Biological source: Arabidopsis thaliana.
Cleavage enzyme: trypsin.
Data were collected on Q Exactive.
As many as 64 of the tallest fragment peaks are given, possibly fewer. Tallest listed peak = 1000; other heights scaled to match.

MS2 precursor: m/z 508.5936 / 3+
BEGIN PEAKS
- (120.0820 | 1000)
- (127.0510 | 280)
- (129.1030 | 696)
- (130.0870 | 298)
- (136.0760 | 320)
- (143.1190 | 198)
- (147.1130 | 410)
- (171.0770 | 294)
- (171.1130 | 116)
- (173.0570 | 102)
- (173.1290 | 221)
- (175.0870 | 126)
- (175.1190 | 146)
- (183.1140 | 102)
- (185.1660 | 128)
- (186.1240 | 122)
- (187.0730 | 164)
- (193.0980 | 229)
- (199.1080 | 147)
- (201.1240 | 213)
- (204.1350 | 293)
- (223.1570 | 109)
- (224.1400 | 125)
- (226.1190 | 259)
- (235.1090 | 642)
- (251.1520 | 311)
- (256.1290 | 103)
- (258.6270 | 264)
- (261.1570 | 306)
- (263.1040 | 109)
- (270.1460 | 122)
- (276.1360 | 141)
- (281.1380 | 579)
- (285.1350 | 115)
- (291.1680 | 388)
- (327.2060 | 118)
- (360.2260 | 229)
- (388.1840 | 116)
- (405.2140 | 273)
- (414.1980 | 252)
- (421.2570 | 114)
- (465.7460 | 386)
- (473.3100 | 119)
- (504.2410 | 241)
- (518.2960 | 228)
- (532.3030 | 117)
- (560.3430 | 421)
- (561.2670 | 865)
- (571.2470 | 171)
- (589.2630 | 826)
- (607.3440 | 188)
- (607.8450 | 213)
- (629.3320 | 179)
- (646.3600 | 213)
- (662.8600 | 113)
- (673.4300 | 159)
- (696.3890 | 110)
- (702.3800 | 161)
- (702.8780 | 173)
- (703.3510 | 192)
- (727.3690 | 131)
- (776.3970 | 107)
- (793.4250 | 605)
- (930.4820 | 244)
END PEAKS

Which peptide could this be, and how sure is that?
DFGEETTALSIVNK, near certain

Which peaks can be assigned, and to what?
imm(F) at 120.08, y1-H2O at 129.10, y1-NH3 at 130.09, y1 at 147.11, a2 at 235.11, y2 at 261.16, b2 at 263.10, internal-IVN at 327.21, y3 at 360.23, y4 at 473.31, y5 at 560.34, y6 at 673.43

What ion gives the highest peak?
mz=120.0820; ion=imm(F); description=the immonium ion of phenylalanine

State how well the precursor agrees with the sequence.
The computed m/z is 508.5911; the error is therefore +4.9 ppm.